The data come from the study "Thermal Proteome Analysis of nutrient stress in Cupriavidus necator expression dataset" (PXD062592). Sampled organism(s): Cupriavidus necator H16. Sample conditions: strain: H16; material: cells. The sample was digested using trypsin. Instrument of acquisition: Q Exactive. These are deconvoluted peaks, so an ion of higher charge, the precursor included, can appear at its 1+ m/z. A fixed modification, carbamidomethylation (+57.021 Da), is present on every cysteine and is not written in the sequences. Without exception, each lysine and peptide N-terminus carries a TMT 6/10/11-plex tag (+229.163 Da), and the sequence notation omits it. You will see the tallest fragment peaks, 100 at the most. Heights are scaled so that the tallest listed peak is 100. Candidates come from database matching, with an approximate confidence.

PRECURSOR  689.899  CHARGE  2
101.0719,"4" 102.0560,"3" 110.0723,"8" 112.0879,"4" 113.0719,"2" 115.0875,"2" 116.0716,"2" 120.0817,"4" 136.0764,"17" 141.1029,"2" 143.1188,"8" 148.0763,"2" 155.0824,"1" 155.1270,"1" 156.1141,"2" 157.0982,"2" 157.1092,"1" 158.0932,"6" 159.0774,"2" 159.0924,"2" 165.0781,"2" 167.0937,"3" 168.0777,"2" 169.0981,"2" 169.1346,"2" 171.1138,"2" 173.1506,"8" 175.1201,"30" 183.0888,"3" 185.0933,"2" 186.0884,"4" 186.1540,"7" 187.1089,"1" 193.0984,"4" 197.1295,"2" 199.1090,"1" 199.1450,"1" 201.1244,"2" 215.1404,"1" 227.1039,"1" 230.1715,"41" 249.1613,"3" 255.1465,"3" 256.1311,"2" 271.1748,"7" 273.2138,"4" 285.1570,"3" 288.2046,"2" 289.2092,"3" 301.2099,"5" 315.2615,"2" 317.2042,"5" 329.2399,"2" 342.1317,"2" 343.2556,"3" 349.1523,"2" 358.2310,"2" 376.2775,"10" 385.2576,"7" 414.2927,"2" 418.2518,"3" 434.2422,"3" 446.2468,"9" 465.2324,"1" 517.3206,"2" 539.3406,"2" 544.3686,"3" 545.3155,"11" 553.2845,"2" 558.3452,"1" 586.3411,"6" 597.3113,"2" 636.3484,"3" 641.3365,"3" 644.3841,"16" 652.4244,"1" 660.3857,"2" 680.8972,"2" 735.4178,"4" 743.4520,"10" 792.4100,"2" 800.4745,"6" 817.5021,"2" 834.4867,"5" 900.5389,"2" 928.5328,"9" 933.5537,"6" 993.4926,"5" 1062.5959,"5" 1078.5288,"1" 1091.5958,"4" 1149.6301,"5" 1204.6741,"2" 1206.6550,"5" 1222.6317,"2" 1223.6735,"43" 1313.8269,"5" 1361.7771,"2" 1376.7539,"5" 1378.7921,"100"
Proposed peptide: SEVVVGQYIR [99%]
Mods: only the fixed ones | Calculated monoisotopic mass: 1377.7819 Da | Share of listed intensity explained: 58% | Bond coverage: 9 of 9 | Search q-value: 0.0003 | Species: Cupriavidus necator | Precursor neutral mass: 1377.783 Da | Specificity: one end was not made by the enzyme
Explained peaks:
mz,ion
101.0719,Imm-Q
102.0560,Imm-E
112.0879,Imm-R-17
136.0764,Imm-Y
157.1092,y1-18
158.0932,y1-17
175.1201,y1
230.1715,whole tag
271.1748,y2-17
285.1570,internal-VGQ
288.2046,y2
289.2092,a1
317.2042,b1
349.1523,internal-GQY
418.2518,a2
434.2422,y3-17
446.2468,b2
517.3206,a3
545.3155,b3
636.3484,y5
644.3841,b4
680.8972,prec-18^2
735.4178,y6
743.4520,b5
800.4745,b6
834.4867,y7
900.5389,a7
928.5328,b7
933.5537,y8
1062.5959,y9
1091.5958,b8
1204.6741,b9
1378.7921,prec